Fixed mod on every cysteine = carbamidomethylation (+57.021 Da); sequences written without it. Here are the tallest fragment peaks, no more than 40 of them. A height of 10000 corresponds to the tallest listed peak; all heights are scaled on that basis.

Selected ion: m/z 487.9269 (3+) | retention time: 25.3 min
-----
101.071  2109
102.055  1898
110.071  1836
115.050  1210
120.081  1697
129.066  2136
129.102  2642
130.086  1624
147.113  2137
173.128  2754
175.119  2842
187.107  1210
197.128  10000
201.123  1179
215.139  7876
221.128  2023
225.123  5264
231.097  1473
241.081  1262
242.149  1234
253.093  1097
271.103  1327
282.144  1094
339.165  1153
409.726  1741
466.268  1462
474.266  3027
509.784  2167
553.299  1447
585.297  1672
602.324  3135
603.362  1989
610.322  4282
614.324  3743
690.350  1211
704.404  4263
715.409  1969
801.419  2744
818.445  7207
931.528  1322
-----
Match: ELGGSSLNTNSVRK (confidence 99%)
PTMs: none | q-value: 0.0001 | Protein: Thioredoxin reductase 1, cytoplasmic (TXNRD1, A0A671WLF3) | Position in protein: 55-68 | Species: Sparus aurata | Observed mass: 1460.759 Da | Order taken from the database: E1-L2, N10-R13
Matched peaks: {"a1": 102.06, "GG internal": 115.05, "y1-H2O": 129.10, "y1-NH3": 130.09, "y1": 147.11, "SL-CO internal": 173.13, "SV internal": 187.11, "SL internal": 201.12, "a2": 215.14, "b2-H2O": 225.12, "b3-H2O": 282.14, "b4-H2O": 339.17, "y7^2": 409.73, "y8^2": 466.27, "y9^2": 509.78, "y10^2": 553.30, "y5": 603.36, "y12^2": 610.32, "y6": 704.40, "y7-NH3": 801.42, "y7": 818.45, "y8": 931.53}

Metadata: The analysed material came from Sparus aurata. Label-free shotgun proteomics of gilthead seabream liver to characterise the hepatic stress response. Three separate trials (overcrowding, repeated net handling with air exposure, and hypoxia) each compared a control group with a challenged group in triplicate tanks, with two fish sampled per tank. Recorded for this sample: material: liver; trial: overcrowding; time: 54 days. The peptides come from proteins digested with trypsin. For these measurements the instrument was Q Exactive.